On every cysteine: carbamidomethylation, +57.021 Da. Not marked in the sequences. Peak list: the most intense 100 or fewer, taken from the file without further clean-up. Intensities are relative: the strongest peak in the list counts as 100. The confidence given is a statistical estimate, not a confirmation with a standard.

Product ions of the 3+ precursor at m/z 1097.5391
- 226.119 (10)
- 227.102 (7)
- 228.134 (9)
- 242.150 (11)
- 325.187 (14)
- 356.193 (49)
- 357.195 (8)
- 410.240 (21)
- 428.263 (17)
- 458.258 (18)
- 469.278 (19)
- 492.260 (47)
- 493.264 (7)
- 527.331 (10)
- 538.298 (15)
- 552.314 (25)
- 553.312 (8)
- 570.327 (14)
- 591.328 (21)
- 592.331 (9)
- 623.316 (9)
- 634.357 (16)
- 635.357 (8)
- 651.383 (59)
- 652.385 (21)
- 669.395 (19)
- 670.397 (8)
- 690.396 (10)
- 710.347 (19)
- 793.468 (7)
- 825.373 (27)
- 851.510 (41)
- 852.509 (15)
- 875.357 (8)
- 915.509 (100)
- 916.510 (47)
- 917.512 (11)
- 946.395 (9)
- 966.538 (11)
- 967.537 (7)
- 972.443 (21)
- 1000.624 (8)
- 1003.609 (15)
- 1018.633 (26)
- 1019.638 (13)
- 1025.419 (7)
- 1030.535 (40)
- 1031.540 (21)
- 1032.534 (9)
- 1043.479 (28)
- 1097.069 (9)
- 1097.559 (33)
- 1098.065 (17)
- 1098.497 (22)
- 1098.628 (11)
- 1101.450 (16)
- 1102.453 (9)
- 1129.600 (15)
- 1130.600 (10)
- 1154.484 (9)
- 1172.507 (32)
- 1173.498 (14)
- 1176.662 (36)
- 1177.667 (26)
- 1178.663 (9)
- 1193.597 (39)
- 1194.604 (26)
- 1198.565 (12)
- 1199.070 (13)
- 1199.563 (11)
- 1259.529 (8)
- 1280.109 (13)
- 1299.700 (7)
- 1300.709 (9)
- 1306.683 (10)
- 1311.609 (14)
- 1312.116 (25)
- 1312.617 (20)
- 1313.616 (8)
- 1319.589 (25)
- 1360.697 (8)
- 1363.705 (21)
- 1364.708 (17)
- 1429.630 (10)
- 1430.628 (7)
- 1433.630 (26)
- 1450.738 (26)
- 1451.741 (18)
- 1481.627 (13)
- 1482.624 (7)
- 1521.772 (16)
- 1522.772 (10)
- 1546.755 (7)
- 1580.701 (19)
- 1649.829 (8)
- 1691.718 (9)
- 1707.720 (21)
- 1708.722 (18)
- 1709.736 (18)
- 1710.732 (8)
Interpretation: NLQITVPEPSASSEGMQASGLYDPQVVGLM(+15.99)R
Certainty: 99%
Modifications: oxidation on M30
Molecular formula: C140H228N38O49S2
Calculated monoisotopic mass: 3289.5959 Da
Precursor error: -0.1 ppm
Backbone bonds with an ion: 17 of 30
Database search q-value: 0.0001
Taxon: Synechocystis sp.
Observed mass: 3289.595 Da
Stretches of unproven order: N1-L2, P7-E8, P9-M16, P24-Q25, G28-R31
Ions assigned: 226.119 internal-PQ | 227.102 internal-PE | 228.134 b2 | 242.150 internal-LQ | 325.187 internal-PQV | 356.193 b3 | 357.195 b3 isotope | 428.263 y4-CH4SO | 458.258 y8(2+) | 469.278 b4 | 492.260 y4 | 493.264 y4 isotope | 527.331 y5-CH4SO | 552.314 b5-H2O | 570.327 b5 | 591.328 y5 | 592.331 y5 isotope | 651.383 b6-H2O | 652.385 b6-H2O isotope | 669.395 b6 | 670.397 b6 isotope | 690.396 y6 | 851.510 y8-CH4SO | 852.509 y8-CH4SO isotope | 915.509 y8 | 916.510 y8 isotope | 917.512 y8 2nd isotope | 966.538 y9-CH4SO | 967.537 y9-CH4SO isotope | 1030.535 y9 | 1031.540 y9 isotope | 1129.600 y10-CH4SO | 1130.600 y10-CH4SO isotope | 1193.597 y10 | 1194.604 y10 isotope | 1198.565 y23(2+) | 1199.070 y23(2+) isotope | 1199.563 y23(2+) 2nd isotope | 1299.700 y12-CH4SO | 1300.709 y12-CH4SO isotope | 1306.683 y11 | 1311.609 y25(2+) | 1312.116 y25(2+) isotope | 1312.617 y25(2+) 2nd isotope | 1363.705 y12 | 1364.708 y12 isotope | 1450.738 y13 | 1451.741 y13 isotope | 1521.772 y14 | 1522.772 y14 isotope | 1649.829 y15

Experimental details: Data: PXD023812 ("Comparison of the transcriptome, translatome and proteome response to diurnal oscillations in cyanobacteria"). The sample derives from Synechocystis sp. PCC 6803 substr. GT-I. Experimental condition: strain: PCC 6803 substrain GT-I; material: cells; medium: BG-11; setting: turbidostat photobioreactor, artificial day-night light regime, 7% CO2. For digestion, trypsin was used. Acquisition: HCD on Q Exactive HF.